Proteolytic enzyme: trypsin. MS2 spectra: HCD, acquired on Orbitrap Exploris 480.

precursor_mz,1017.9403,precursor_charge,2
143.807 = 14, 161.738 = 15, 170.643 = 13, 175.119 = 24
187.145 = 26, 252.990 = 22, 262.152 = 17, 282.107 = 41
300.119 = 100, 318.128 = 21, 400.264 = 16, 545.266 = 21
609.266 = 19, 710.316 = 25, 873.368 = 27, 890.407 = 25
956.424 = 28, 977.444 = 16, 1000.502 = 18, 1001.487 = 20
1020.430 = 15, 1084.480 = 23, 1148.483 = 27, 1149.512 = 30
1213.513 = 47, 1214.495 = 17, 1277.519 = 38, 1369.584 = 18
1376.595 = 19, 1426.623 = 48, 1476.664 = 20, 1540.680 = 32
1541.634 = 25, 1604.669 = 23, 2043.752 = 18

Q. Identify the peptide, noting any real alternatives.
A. DTTLNGGVEQM[Oxidation]YTEM[Oxidation]ASR, 0.99

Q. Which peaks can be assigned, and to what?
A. 175.119 = y1; 262.152 = y2; 300.119 = b3-H2O; 318.128 = b3; 545.266 = b5; 609.266 = y5; 710.316 = y6; 873.368 = y7; 956.424 = y8-CH4SO; 1020.430 = y8; 1084.480 = y9-CH4SO; 1148.483 = y9; 1213.513 = y10-CH4SO; 1277.519 = y10; 1376.595 = y11; 1426.623 = b13; 1540.680 = y14-CH4SO; 1604.669 = y14

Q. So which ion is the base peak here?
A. Peak m/z 300.119 -> b3-H2O: the first 3 residues (DTT), charge 1+ after loss of water.

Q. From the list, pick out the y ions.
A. y1, y2, y5, y6, y7, y8, y9, y10, y11 and y14.

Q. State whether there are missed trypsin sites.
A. Missed sites: 0.

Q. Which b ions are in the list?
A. b3, b5 and b13.